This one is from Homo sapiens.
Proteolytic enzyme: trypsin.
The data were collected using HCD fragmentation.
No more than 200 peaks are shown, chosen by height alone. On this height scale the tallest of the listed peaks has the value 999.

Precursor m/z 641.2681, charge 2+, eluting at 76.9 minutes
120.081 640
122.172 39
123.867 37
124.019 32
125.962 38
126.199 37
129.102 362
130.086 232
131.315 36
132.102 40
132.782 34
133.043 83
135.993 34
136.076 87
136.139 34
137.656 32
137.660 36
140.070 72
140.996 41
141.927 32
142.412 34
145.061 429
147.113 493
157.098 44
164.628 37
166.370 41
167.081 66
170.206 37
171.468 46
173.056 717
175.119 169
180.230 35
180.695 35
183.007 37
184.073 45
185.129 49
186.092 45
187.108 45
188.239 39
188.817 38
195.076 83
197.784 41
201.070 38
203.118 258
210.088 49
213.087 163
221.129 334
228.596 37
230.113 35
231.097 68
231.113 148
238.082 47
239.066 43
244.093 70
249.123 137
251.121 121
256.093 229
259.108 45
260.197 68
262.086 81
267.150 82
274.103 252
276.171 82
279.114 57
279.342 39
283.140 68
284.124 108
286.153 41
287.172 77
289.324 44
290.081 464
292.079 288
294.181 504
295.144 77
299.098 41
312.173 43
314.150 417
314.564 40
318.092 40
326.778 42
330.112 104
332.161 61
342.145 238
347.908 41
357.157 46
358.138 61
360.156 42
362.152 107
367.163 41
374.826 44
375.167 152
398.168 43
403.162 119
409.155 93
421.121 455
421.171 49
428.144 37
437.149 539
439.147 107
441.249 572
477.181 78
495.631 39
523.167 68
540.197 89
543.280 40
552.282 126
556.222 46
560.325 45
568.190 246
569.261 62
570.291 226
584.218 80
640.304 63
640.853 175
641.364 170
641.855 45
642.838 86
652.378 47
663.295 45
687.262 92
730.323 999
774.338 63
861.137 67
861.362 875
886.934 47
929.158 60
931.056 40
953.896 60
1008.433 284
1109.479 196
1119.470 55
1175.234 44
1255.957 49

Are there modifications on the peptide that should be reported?
Yes. Present: carbamylation on the N-terminus and carbamidomethylation on C5.

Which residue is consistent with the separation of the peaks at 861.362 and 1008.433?
Difference 147.071, in line with phenylalanine (F) (residue mass 147.068).

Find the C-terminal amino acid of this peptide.
K, lysine.

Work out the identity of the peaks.
147.113: y1
294.181: y2
441.249: y3
570.291: y4
730.323: y5
861.362: y6
1008.433: y7
1109.479: y8
173.056: b1
274.103: b2
421.171: b3
129.102: y1-H2O
130.086: y1-NH3
276.171: y2-H2O
552.282: y4-H2O
256.093: b2-H2O
403.162: b3-H2O
145.061: a1
221.129: TF-CO internal
231.113: TF-H2O internal
249.123: TF internal
251.121: FM-CO internal
262.086: C[Carbamidomethyl]E-CO internal
267.150: FF-CO internal
279.114: FM internal
290.081: C[Carbamidomethyl]E internal
292.079: MC[Carbamidomethyl] internal
295.144: FF internal
421.121: MC[Carbamidomethyl]E internal
437.149: C[Carbamidomethyl]EF internal
439.147: FMC[Carbamidomethyl] internal
540.197: TFMC[Carbamidomethyl] internal
568.190: FMC[Carbamidomethyl]E internal
584.218: C[Carbamidomethyl]EFF internal
120.081: Imm-F
133.043: Imm-C(cam)

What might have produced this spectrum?
#1 [Carbamyl]-ETFMC[Carbamidomethyl]EFFK, 99%

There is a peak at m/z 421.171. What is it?
m/z 421.171 represents b3, namely the first 3 residues (ETF), charge 1+.